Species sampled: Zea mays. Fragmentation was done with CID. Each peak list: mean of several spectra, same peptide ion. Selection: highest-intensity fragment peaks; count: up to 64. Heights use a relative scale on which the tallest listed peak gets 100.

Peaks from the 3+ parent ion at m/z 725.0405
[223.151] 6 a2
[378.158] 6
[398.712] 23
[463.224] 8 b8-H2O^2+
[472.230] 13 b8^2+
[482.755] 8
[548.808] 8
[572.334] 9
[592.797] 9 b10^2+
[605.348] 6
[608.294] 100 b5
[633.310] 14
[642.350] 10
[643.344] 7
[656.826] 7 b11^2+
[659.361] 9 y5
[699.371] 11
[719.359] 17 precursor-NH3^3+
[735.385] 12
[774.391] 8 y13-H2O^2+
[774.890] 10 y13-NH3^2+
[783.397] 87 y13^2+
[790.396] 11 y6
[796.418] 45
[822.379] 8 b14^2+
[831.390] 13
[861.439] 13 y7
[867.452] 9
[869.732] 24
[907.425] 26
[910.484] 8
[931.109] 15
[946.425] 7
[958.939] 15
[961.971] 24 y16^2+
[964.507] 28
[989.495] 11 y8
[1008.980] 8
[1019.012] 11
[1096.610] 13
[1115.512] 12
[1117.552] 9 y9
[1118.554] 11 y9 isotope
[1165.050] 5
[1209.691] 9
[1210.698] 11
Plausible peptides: {"HILEDPHTLQQAMELEIR": "firm, 99%"}
Elemental formula: C94H153N27O30S
Monoisotopic mass: 2172.0997 Da
Share of listed intensity explained: 49%
Bonds covered: 9 of 17